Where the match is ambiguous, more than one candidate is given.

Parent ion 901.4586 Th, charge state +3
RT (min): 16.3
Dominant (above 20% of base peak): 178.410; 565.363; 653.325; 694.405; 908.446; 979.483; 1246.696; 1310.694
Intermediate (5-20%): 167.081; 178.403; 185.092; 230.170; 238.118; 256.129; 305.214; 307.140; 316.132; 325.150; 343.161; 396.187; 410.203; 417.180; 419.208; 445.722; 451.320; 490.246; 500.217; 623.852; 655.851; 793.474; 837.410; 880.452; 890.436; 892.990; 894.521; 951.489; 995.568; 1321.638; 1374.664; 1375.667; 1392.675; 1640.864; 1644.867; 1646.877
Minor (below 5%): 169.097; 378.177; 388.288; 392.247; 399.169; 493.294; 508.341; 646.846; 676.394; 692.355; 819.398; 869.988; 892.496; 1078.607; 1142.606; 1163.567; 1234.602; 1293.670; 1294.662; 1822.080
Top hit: (+304.21)-STC(+57.02)PSAAPSASAPAM(+15.99)TTVENK(+304.21)
Confidence: 99%
Share of listed intensity explained: 73%
Backbone bonds with an ion: 17 of 20
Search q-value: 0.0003
Protein's organism: Homo sapiens
Observed mass: 2701.354 Da
Order not fixed by the main ion series: P4-S5, P8-S9, P13-A14
Annotated peaks: 979.483 (b7); 694.405 (y3); 653.325 (b3); 908.446 (b6); 1246.696 (y9-CH4SO); 565.363 (y2); 1310.694 (y9); 793.474 (y4); 238.118 (int. PSA-H2O); 325.150 (int. VEN-H2O); 316.132 (int. PAM(+15.99)); 1392.675 (b12); 894.521 (y5); 451.320 (y1); 995.568 (y6); 1321.638 (b11); 655.851 (y9++); 167.081 (int. PS-H2O); 837.410 (b5); 951.489 (a7); 256.129 (int. PSA); 1375.667 (b12-H2O 13C); 623.852 (y9-CH4SO++); 1374.664 (b12-H2O); 880.452 (a6); 185.092 (int. PS); 305.214 (intact tag); 343.161 (int. VEN); 890.436 (b6-H2O); 417.180 (int. PAM(+15.99)T); 1163.567 (b9); 676.394 (y3-H2O); 392.247 (b1); 1294.662 (y9-NH3 13C); 646.846 (y9-H2O++); 493.294 (b2); 1234.602 (b10); 169.097 (int. AP); 1293.670 (y9-NH3); 1078.607 (y7-CH4SO); 1142.606 (y7); 819.398 (b5-H2O)

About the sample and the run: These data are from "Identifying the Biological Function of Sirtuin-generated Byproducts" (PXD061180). Sample source (organism): Homo sapiens. The sample: strain: HCT116; material: cell lysate; extract: soluble fraction after 48-58 °C heat gradient; multiplexed treatments: water control, O-acetyl-ADP-ribose, ADP-ribose, nicotinamide, NAD, AMP (1 mM each). Protein cleavage by trypsin. Tandem mass spectra were obtained on Orbitrap Fusion Lumos by means of HCD fragmentation.